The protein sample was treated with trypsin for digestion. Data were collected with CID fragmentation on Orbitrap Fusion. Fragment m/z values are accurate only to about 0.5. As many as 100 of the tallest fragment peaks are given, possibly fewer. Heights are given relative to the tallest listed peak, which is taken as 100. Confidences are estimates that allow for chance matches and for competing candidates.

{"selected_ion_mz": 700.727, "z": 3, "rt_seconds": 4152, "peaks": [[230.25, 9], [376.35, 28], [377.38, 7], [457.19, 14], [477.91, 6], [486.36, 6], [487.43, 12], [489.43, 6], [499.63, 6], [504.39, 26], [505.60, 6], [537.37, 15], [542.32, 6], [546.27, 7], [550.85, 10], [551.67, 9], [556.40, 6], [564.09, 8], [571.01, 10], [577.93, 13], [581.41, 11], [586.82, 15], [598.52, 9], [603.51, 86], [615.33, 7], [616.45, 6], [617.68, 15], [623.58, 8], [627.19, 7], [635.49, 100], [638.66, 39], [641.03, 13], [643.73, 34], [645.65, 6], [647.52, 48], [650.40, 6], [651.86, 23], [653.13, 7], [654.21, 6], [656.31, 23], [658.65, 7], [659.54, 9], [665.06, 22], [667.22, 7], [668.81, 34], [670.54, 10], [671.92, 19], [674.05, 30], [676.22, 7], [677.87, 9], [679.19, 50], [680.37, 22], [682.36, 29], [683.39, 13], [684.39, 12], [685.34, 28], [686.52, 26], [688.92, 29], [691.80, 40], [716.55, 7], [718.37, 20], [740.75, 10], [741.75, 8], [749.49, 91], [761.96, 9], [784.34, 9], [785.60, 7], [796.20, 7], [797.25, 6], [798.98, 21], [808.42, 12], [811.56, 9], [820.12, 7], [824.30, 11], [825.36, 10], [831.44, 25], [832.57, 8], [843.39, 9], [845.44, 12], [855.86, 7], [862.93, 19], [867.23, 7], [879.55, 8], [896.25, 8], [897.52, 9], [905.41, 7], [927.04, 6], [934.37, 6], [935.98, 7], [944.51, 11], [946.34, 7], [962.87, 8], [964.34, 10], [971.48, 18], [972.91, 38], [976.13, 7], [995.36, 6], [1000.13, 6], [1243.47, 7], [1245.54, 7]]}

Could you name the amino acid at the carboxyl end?
Lysine (K).

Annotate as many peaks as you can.
  635.49 b9 2+
  749.49 b11 2+
  603.51 y3
  691.80 b10 2+
  376.35 y1
  504.39 y2
  831.44 y5
  798.98 b12 2+
  718.37 y4
  862.93 b13 2+
  577.93 b8 2+
  487.43 y2-NH3
  598.52 b3
  879.55 y13 2+
  832.57 y5 iso1
  377.38 y1 iso1
  486.36 y2-H2O

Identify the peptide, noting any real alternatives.
(tmt)-LRVPGC(cam)NQDLDVQK(tmt)
Est. probability: 99%

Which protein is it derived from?
Adrenocortical dysplasia protein homolog (ACD, Q96AP0), residues 133 to 146.

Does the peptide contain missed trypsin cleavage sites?
1, after R2.

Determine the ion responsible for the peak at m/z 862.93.
The annotation at m/z 862.93 is b13 2+, which stands for the first 13 residues (LRVPGCNQDLDVQ), charge 2+.

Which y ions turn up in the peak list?
y1, y2, y3, y4, y5 and y13.